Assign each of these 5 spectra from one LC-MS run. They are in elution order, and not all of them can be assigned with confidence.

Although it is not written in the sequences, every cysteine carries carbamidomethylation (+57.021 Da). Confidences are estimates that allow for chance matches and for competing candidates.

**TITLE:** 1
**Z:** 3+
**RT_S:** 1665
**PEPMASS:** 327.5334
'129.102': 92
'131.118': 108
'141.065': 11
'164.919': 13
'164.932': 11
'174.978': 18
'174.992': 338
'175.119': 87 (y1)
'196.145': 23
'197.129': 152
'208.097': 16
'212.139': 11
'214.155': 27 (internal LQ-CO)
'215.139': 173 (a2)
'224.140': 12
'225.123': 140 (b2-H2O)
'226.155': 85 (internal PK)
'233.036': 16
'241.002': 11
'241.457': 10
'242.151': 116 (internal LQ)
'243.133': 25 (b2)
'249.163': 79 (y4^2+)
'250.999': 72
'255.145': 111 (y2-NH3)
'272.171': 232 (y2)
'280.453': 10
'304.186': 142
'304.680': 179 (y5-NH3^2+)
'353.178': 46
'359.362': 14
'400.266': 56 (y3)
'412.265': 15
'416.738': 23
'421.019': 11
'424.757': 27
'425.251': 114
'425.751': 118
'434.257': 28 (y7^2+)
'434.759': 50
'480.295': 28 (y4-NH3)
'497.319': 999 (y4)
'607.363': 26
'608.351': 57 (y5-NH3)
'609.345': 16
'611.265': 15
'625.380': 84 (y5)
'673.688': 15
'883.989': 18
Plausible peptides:
1. LQ(deam)LQPKPR | 0.80
2. LQLQ(deam)PKPR | 0.15

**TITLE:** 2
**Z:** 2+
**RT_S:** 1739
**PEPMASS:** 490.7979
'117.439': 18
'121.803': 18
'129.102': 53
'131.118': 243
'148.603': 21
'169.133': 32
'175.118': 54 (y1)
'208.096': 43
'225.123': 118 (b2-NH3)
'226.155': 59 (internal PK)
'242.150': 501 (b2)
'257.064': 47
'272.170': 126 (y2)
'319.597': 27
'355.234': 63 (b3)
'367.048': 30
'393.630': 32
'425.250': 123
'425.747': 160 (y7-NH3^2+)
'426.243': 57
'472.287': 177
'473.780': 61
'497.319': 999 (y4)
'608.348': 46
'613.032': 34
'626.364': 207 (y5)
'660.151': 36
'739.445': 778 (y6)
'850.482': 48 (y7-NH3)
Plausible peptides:
1. LQLQ(deam)PKPR | 0.99
Bonds covered: 5 of 7

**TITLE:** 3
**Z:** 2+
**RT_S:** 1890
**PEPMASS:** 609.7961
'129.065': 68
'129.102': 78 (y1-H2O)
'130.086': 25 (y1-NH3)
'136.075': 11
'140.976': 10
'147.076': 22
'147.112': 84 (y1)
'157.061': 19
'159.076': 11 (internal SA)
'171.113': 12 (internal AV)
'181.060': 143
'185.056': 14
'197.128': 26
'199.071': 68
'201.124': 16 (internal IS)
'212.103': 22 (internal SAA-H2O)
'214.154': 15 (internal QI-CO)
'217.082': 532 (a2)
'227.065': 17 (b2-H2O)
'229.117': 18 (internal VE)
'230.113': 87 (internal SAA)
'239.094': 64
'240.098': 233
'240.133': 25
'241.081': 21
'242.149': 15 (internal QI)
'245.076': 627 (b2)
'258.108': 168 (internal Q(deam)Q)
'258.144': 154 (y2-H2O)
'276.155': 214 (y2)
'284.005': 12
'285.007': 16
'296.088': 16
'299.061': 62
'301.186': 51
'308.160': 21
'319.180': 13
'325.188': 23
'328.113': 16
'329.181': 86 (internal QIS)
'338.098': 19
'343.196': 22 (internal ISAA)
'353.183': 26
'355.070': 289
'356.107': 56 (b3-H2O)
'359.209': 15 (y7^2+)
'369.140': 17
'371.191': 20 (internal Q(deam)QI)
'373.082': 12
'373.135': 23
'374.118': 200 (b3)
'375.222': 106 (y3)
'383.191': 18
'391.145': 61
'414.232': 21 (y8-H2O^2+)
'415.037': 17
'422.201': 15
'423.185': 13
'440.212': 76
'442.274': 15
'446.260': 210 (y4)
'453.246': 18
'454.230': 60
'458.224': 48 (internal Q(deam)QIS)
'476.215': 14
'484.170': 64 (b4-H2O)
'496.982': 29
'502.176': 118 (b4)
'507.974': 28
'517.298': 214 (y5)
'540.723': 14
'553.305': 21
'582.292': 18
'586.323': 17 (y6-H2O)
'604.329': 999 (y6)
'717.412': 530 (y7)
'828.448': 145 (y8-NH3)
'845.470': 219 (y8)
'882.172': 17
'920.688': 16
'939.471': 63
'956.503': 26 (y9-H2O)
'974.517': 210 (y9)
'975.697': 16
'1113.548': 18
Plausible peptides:
1. DEQ(deam)QISAAVEK | 0.99
Bonds covered: 9 of 10

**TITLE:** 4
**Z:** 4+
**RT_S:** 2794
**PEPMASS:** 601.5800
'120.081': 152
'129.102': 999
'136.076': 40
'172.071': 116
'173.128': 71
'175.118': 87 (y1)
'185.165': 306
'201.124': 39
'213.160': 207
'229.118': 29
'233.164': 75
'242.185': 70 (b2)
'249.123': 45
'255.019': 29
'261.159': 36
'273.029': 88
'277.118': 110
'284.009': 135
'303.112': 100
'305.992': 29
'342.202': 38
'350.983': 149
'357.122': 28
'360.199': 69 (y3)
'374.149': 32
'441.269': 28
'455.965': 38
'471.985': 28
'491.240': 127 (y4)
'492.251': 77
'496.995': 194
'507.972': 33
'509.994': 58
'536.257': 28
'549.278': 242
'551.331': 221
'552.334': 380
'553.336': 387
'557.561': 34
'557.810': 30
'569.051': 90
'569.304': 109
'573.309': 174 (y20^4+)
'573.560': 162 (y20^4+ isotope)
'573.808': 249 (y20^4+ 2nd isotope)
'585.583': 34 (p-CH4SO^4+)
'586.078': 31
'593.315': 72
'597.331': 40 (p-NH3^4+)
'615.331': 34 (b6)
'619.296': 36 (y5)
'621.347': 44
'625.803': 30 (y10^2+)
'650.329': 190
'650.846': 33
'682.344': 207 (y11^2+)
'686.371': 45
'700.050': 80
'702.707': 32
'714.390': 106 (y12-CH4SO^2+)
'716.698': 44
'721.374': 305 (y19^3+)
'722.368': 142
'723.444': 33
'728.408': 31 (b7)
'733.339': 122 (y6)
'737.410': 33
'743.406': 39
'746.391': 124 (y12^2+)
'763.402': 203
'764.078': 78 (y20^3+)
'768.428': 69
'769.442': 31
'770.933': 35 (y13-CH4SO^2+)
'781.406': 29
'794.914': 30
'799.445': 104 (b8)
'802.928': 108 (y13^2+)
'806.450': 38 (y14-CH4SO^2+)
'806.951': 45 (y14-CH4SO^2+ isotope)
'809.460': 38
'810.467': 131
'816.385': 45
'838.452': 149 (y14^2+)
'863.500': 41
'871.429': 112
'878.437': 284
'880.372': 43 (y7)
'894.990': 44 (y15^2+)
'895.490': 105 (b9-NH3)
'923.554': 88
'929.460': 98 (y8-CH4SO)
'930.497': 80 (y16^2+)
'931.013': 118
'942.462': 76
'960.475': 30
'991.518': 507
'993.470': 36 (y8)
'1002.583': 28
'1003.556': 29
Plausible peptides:
1. IKGNMALAIKLEKLM(ox)NQMNAR | 0.99
Bonds covered: 16 of 20

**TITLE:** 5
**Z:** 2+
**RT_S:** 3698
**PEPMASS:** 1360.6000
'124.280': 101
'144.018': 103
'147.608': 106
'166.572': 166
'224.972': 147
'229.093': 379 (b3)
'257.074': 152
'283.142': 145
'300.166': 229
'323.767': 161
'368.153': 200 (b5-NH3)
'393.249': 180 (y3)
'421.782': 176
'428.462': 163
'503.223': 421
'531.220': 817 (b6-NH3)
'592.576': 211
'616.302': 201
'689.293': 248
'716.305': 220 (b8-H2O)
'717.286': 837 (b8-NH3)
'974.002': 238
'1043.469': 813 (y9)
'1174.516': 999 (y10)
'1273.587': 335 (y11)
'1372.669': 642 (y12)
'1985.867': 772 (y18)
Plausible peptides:
1. GGNVGYGEPSDQADVVMSMTTDDFVK selected as M+1 | 0.90
Bonds covered: 7 of 25

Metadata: This one is from Homo sapiens. The enzyme used for digestion was trypsin. MS/MS fragmentation: HCD.